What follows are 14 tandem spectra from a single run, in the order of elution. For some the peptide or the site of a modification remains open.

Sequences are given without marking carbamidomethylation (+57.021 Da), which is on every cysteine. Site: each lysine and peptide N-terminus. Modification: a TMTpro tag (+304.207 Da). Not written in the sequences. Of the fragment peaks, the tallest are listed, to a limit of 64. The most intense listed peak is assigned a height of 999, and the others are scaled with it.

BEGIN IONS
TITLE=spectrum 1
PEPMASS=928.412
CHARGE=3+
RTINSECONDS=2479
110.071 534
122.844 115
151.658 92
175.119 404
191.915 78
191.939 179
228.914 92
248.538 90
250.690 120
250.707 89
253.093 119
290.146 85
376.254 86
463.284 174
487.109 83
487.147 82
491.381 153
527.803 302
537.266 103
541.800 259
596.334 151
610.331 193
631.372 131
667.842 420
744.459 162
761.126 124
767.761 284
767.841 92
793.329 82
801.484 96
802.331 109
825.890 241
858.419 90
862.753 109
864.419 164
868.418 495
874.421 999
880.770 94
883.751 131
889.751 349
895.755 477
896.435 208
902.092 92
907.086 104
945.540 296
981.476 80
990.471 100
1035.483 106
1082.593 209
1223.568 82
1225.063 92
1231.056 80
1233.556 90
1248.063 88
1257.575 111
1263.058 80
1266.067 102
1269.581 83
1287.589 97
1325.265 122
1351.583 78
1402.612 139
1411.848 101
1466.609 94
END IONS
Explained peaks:
y1 175.119
y2 290.146
b1 376.254
b2 463.284
b4 631.372
b5 744.459
b6 801.484
b8 945.540
b9 1082.593
b9^2 541.800
b10^2 610.331
b11^2 667.842
b15^2 825.890
b18^2 990.471
y9-98 1035.483
y13-98 1351.583
y14-98 1466.609
y15-98^2 802.331
b18-18^2 981.476
precursor-98^3 895.755
precursor-64^3 907.086
imm(H) 110.071
Possible sequences: {"ASPALGSGHHDGSGDSLEM[Oxidation]S[Phospho]SLDR": "uncertain, 45%", "ASPALGSGHHDGSGDSLEM[Oxidation]SS[Phospho]LDR": "outside chance, 35%", "ASPALGSGHHDGSGDS[Phospho]LEM[Oxidation]SSLDR": "outside chance, 20%"}
Positional isomers that this scan does not fully resolve.
Measured neutral mass: 2782.214 Da

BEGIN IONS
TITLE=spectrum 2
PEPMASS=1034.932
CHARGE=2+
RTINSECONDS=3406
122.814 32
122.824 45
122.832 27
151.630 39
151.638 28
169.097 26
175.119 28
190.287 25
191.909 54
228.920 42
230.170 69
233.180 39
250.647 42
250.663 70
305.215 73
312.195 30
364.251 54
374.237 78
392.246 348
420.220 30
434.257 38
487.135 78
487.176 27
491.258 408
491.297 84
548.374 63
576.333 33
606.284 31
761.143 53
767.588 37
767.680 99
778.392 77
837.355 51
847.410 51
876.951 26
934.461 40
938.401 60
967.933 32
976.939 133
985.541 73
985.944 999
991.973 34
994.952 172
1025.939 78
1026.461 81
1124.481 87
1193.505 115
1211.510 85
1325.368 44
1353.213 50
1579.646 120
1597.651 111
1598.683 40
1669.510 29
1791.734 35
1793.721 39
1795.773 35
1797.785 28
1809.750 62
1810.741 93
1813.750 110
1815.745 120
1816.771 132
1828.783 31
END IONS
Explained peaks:
y1 175.119
y4 420.220
y5 491.258
y6 606.284
y8 837.355
y9 938.401
y10 1124.481
b1 392.246
b3 576.333
b5 778.392
y11-98 1193.505
y15-98 1579.646
b6-98 847.410
a1 364.251
precursor-98^2 985.944
whole tag 305.215
Possible sequences: {"SPSSDS[Phospho]WTCADASTGR": "probable, 90%", "SPSS[Phospho]DSWTCADASTGR": "outside chance, 10%"}
Positional isomers that this scan does not fully resolve.
Modifications: phosphorylation on S6; Taxon: Mus musculus; Measured neutral mass: 2067.849 Da

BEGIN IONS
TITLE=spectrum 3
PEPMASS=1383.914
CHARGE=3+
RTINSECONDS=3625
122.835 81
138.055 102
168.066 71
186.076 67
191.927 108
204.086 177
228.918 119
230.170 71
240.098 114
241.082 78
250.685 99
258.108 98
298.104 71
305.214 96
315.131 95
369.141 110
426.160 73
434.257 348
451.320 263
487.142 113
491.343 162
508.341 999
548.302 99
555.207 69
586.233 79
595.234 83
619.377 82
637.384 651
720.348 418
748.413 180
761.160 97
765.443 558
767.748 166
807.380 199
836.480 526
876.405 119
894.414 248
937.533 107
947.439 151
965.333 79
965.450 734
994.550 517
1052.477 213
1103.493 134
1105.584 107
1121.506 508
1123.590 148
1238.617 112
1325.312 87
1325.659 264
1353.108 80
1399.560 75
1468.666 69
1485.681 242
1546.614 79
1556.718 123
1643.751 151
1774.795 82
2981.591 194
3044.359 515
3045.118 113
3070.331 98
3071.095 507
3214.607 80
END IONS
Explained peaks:
y1 451.320
y2 508.341
y3 637.384
y4 765.443
y5 836.480
y6 937.533
y7 994.550
y8 1123.590
y9 1238.617
y10 1325.659
y11 1485.681
y12 1556.718
y13 1643.751
y14 1774.795
b1 434.257
b3 548.302
b5 720.348
b6 807.380
b7 894.414
b8 965.450
b9 1052.477
b13 1546.614
y3-18 619.377
y4-17 748.413
y8-18 1105.584
y11-17 1468.666
b7-18 876.405
b8-18 947.439
b10-98 1121.506
b12-18 1399.560
internal EQ-18 240.098
internal EQ 258.108
internal EQG 315.131
internal PTEEE 586.233
whole tag 305.214
Possible sequences: {"EGGGDSSASS[Phospho]PTEEEQEQGEMSACSDEGTAQEGK": "probable, 95%"}
Modifications: phosphorylation on S10; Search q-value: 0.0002; Taxon: Mus musculus; Measured neutral mass: 4148.720 Da

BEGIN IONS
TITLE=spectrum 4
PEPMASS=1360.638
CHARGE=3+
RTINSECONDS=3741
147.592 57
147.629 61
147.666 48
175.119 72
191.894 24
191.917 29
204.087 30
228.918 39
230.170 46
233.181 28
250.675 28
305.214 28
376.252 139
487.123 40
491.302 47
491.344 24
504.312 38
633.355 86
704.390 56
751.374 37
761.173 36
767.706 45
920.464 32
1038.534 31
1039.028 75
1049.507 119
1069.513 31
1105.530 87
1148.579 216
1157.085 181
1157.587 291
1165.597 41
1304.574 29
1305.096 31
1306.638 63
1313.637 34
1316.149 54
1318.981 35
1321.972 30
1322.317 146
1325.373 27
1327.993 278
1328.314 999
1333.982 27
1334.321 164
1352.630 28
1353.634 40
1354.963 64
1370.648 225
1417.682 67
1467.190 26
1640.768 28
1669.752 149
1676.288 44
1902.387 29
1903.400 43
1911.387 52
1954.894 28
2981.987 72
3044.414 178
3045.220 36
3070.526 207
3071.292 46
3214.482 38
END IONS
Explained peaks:
y1 175.119
y6 751.374
y9 1105.530
y11 1370.648
y14 1669.752
b1 376.252
b3 504.312
b4 633.355
b5 704.390
b7 920.464
b8 1049.507
b9 1148.579
b18^2 1038.534
y11-18 1352.630
y26-98^2 1417.682
b21-98^2 1157.085
b24-98^2 1306.638
precursor-17^3 1354.963
whole tag 305.214
b18^2 isotope 1039.028
b21-98^2 isotope 1157.587
y11-18 isotope 1353.634
Possible sequences: {"AGAEASEEVPQTSLSSARPGT[Phospho]PSDHQPQEATQFER": "favoured, 80%"}
Measured neutral mass: 4078.892 Da

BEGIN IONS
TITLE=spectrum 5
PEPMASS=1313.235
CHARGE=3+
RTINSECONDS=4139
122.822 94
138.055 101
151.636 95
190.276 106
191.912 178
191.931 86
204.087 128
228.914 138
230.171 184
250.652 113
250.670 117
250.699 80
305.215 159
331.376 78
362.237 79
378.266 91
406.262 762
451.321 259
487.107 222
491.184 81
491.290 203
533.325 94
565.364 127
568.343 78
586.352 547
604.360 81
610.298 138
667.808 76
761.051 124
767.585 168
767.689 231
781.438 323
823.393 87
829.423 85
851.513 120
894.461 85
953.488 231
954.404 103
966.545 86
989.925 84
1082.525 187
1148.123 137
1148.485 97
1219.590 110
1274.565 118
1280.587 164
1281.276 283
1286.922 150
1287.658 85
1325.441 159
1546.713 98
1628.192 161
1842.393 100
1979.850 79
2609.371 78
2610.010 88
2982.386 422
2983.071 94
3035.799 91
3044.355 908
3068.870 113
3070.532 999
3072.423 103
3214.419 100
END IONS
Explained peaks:
y1 451.321
y2 565.364
y4 781.438
y6 953.488
y7 1082.525
y8 1219.590
y8^2 610.298
y9^2 667.808
y14^2 954.404
y15^2 989.925
y18^2 1148.485
b1 406.262
b5 894.461
b3-98 586.352
a1 378.266
precursor-98^3 1280.587
whole tag 305.215
Possible sequences: {"TPT[Phospho]PLMANDSTETSEAGEEEEDHEGDSENK": "favoured, 75%", "TPTPLMANDS[Phospho]TETSEAGEEEEDHEGDSENK": "outside chance, 10%"}
Positional isomers that this scan does not fully resolve.
Measured neutral mass: 3936.683 Da

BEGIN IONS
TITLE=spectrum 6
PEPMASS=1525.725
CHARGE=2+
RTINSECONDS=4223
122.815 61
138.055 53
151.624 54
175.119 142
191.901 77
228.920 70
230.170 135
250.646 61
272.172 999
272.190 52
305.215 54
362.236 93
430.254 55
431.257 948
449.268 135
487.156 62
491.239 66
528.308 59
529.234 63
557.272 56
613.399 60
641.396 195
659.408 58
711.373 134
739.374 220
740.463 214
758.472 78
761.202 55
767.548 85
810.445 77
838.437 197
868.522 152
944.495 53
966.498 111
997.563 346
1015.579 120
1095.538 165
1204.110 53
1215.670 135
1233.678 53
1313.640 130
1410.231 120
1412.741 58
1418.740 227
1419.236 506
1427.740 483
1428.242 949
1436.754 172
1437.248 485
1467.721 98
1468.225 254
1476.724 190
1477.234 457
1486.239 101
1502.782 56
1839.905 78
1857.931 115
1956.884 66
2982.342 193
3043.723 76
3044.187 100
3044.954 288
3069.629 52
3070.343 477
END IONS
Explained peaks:
y1 175.119
y2 272.172
y8 1313.640
b1 362.236
b2 529.234
b4 739.374
b5 838.437
b6 966.498
b7 1095.538
y5-98 557.272
y8-98 1215.670
y11-98 1502.782
y14-98 1857.931
b2-98 431.257
b3-98 528.308
b4-98 641.396
b5-98 740.463
b6-98 868.522
b7-98 997.563
a4 711.373
a5 810.445
precursor-98^2 1476.724
internal EPK 659.408
whole tag 305.215
precursor-98^2 isotope 1477.234
Possible sequences: {"GS[Phospho]PIVQEPEEASEPKEESS[Phospho]PR": "probable, 95%", "GS[Phospho]PIVQEPEEASEPKEES[Phospho]SPR": "outside chance, 5%"}
Positional isomers that this scan does not fully resolve.
Modifications: phosphorylation on S2 and phosphorylation on S19; Taxon: Mus musculus; Measured neutral mass: 3049.435 Da

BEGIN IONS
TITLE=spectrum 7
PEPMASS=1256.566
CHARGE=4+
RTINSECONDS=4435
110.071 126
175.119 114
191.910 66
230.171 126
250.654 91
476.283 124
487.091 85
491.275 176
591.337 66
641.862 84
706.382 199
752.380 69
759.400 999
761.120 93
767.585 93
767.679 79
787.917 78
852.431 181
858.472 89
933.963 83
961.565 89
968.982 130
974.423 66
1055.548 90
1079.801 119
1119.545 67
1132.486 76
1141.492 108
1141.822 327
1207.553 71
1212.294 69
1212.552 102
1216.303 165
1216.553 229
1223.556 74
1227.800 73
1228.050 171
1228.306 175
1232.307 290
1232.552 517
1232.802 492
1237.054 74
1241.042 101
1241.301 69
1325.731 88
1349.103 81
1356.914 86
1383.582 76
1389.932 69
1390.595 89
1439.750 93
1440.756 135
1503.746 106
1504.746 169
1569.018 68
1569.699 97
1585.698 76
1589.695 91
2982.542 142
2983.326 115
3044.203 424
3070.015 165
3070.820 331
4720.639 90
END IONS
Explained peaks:
y1 175.119
y4 476.283
y7 759.400
y8 858.472
y10 1119.545
y14 1503.746
y14^2 752.380
b2 491.275
b5^2 591.337
b6^2 641.862
b7^2 706.382
b8^2 787.917
b9^2 852.431
b10^2 933.963
y10-64 1055.548
y14-64 1439.750
b18-98^2 1349.103
imm(H) 110.071
y14-64 isotope 1440.756
y14 isotope 1504.746
Possible sequences: {"GEKEETEYEYSGS[Phospho]EEEDDSHGEEGEPSSIM[Oxidation]NVPGESTLR": "uncertain, 45%", "GEKEETEYEYS[Phospho]GSEEEDDSHGEEGEPSSIM[Oxidation]NVPGESTLR": "outside chance, 25%", "GEKEETEYEYSGSEEEDDS[Phospho]HGEEGEPSSIM[Oxidation]NVPGESTLR": "outside chance, 15%"}
Positional isomers that this scan does not fully resolve.
Taxon: Mus musculus; Measured neutral mass: 5022.235 Da

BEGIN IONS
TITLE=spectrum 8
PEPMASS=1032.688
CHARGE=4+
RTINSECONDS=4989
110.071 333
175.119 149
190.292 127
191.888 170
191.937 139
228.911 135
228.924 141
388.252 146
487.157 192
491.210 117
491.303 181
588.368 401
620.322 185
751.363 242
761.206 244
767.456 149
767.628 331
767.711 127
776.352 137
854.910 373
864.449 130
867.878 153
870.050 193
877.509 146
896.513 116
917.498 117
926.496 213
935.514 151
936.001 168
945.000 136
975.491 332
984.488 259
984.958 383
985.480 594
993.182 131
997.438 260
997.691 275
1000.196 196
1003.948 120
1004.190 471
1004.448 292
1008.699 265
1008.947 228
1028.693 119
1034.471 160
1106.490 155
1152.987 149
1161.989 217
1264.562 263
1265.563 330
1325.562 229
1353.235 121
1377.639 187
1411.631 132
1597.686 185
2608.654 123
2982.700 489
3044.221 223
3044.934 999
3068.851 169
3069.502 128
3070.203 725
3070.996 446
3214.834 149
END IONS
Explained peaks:
y1 175.119
y7 776.352
y10 1106.490
y12 1264.562
y13 1377.639
y16^2 854.910
b3 620.322
b4 751.363
b5 864.449
b10 1411.631
b12 1597.686
b13^2 867.878
imm(H) 110.071
y12 isotope 1265.563
Possible sequences: {"AEDMLSEDTDADHGSDTGTS[Phospho]PPHLGTCGLATGEENR": "favoured, 65%", "AEDMLSEDTDADHGS[Phospho]DTGTSPPHLGTCGLATGEENR": "outside chance, 10%", "AEDMLSEDTDADHGSDT[Phospho]GTSPPHLGTCGLATGEENR": "outside chance, 5%"}
Positional isomers that this scan does not fully resolve.
Taxon: Mus musculus; Measured neutral mass: 4126.723 Da

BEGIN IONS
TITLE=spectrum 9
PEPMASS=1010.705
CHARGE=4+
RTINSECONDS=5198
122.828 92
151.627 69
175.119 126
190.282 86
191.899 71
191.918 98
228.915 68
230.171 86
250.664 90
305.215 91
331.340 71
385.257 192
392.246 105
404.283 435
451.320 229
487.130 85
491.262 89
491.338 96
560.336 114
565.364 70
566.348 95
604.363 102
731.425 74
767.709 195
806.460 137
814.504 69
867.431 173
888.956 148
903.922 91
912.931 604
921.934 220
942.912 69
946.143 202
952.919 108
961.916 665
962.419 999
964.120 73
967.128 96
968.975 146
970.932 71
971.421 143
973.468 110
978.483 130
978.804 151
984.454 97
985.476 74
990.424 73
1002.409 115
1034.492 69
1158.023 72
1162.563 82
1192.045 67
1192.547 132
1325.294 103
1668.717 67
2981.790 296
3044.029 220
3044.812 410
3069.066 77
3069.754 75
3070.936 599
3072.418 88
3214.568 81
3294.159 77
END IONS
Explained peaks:
y1 451.320
y2 566.348
y13^2 888.956
y14^2 968.975
y18^2 1192.045
b1 404.283
b4 731.425
whole tag 305.215
y18^2 isotope 1192.547
Possible sequences: {"VPTEEEDGS[Phospho]SLEADMECPNQRPTESSDVDK": "outside chance, 30%", "VPTEEEDGSS[Phospho]LEADMECPNQRPTESSDVDK": "outside chance, 25%"}
Positional isomers that this scan does not fully resolve.
Measured neutral mass: 4038.791 Da

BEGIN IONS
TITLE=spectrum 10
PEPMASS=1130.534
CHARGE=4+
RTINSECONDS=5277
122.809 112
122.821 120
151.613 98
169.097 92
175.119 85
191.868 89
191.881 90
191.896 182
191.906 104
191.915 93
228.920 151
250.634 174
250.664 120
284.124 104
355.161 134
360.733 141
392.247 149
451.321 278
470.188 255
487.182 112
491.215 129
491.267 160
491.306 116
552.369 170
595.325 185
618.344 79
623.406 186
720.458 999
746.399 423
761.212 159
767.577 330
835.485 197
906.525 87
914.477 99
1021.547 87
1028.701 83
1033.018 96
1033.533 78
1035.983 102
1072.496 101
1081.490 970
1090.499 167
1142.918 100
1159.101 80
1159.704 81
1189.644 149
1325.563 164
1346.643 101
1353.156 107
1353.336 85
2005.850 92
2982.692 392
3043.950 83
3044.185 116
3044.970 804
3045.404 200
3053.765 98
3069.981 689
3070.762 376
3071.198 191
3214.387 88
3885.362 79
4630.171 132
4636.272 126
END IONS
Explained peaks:
y1 451.321
y2 552.369
y3 623.406
y4 720.458
y4^2 360.733
y5 835.485
y6 906.525
y7 1021.547
y9 1189.644
y9^2 595.325
b1 392.247
b3 618.344
b4 746.399
b9 1325.563
internal DPA 284.124
internal PEQ 355.161
internal PADAD 470.188
Possible sequences: {"SPEQPAES[Phospho]DTPSELELSGHGPAAEASGAAGDPADADPATK": "outside chance, 25%", "SPEQPAESDTPS[Phospho]ELELSGHGPAAEASGAAGDPADADPATK": "outside chance, 20%", "SPEQPAESDTPSELELS[Phospho]GHGPAAEASGAAGDPADADPATK": "outside chance, 20%", "SPEQPAESDTPSELELSGHGPAAEAS[Phospho]GAAGDPADADPATK": "outside chance, 20%"}
Positional isomers that this scan does not fully resolve.
Taxon: Mus musculus; Measured neutral mass: 4518.107 Da

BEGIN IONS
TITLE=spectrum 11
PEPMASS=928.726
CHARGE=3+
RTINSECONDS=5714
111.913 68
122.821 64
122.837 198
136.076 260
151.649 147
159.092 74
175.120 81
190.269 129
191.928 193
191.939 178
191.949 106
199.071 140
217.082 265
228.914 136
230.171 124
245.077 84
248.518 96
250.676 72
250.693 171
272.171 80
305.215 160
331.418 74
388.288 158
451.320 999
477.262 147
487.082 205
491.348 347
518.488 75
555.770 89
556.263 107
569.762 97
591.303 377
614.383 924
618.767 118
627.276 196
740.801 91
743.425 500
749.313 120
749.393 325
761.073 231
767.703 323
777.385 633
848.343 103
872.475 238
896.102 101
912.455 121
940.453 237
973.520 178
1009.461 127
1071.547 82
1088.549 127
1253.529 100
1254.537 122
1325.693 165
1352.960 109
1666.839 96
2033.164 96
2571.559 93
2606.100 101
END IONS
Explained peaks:
y1 451.320
y2 614.383
y3 743.425
y4 872.475
y5 973.520
y6 1088.549
b2 477.262
b3 591.303
b4 777.385
b5 940.453
b6-98 1009.461
b8-98 1253.529
a4 749.393
a5 912.455
internal DT-18 199.071
internal DT 217.082
internal ED 245.077
imm(Y) 136.076
imm(W) 159.092
whole tag 305.215
b8-98 isotope 1254.537
Possible sequences: {"GDNWYS[Phospho]EDEDTDTEEYK": "secure, 99%"}
Modifications: phosphorylation on S6; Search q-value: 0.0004; Taxon: Mus musculus; Measured neutral mass: 2783.156 Da

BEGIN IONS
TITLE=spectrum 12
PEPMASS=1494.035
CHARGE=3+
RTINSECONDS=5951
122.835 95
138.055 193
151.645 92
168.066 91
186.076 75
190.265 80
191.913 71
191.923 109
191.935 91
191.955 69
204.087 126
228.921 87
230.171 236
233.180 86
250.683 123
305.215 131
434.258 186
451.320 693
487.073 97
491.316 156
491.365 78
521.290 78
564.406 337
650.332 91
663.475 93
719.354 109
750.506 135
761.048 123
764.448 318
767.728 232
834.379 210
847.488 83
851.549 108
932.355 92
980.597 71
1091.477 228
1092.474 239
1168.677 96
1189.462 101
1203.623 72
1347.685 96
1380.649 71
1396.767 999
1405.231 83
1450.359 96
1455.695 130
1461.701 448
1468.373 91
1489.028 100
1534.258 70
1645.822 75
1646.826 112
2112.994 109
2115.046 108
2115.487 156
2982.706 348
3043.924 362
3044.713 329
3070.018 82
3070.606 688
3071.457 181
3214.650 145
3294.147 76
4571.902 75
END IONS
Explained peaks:
y1 451.320
y2 564.406
y3 663.475
y4 750.506
y5 851.549
y6 980.597
y8 1168.677
y19^2 1347.685
b1 434.258
b2 521.290
b3 650.332
b5 932.355
b7 1189.462
b4-98 719.354
b5-98 834.379
b7-98 1091.477
whole tag 305.215
b7-98 isotope 1092.474
Possible sequences: {"ESES[Phospho]DQEPEEEIGMTSEKNDETESTETSVLK": "probable, 90%"}
Modifications: phosphorylation on S4; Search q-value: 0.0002; Taxon: Mus musculus; Measured neutral mass: 4479.083 Da

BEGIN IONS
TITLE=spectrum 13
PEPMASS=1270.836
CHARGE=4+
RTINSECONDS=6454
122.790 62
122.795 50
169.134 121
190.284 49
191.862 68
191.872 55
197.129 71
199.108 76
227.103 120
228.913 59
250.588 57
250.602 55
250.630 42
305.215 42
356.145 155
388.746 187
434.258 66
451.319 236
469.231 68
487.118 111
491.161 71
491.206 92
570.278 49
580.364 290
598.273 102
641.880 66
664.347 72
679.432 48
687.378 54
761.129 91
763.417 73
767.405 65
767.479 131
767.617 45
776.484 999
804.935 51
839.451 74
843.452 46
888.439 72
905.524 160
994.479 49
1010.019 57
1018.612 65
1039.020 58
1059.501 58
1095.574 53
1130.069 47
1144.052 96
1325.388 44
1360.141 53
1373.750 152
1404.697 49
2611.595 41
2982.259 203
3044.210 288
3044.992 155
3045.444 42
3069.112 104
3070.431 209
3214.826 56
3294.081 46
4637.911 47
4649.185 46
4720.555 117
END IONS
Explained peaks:
y1 451.319
y2 580.364
y3 679.432
y4 776.484
y4^2 388.746
y5 905.524
y6 1018.612
y9 1373.750
y9^2 687.378
b1 434.258
b3 664.347
b4 763.417
b6^2 641.880
b10-98^2 804.935
b11-98^2 888.439
b13-98^2 994.479
b16-98^2 1144.052
b20-98^2 1360.141
internal PV-28 169.134
internal PV 197.129
internal TP 199.108
internal PE 227.103
internal PEE 356.145
internal PEEL 469.231
internal PEELE 598.273
whole tag 305.215
Possible sequences: {"ETEVSKGS[Phospho]AES[Phospho]PDEGITTTEGEGECEQTPEELEPVEK": "probable, 85%", "ETEVS[Phospho]KGSAES[Phospho]PDEGITTTEGEGECEQTPEELEPVEK": "outside chance, 5%"}
Positional isomers that this scan does not fully resolve.
Modifications: phosphorylation on S8 and phosphorylation on S11; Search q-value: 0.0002; Taxon: Mus musculus; Measured neutral mass: 5079.315 Da

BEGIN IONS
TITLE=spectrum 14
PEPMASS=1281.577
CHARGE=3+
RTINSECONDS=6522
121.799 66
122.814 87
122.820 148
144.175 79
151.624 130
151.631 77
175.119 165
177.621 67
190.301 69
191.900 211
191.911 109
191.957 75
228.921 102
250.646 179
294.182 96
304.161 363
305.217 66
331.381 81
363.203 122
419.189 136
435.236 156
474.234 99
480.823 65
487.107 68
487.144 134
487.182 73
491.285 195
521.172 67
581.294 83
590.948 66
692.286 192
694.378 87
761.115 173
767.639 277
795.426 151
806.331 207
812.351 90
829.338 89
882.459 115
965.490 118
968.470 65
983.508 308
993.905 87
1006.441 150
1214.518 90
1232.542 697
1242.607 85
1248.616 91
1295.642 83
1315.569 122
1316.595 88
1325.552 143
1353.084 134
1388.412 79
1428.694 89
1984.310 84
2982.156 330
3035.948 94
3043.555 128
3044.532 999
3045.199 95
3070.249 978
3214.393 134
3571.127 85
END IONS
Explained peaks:
y1 175.119
y2 304.161
y3 419.189
y6 692.286
y7 806.331
y9 1006.441
y11 1232.542
y14^2 812.351
b2 581.294
b3 694.378
b4 795.426
b5 882.459
b6 983.508
b9 1295.642
y12-98 1315.569
b6-18 965.490
whole tag 305.217
Possible sequences: {"M[Oxidation]ELTSTPSQESAGGDLQS[Phospho]PLT[Phospho]PESINGTDDER": "uncertain, 60%", "M[Oxidation]ELTSTPSQES[Phospho]AGGDLQSPLT[Phospho]PESINGTDDER": "outside chance, 25%"}
Positional isomers that this scan does not fully resolve.
Taxon: Mus musculus; Measured neutral mass: 3841.709 Da

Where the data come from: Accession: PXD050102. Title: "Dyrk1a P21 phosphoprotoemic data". Sample: Mus musculus. Sample details: material: whole brain; time: postnatal day 21; extract: phosphopeptide immunoaffinity enrichment. Protease: trypsin. Note that the data were acquired on Orbitrap Fusion with HCD fragmentation.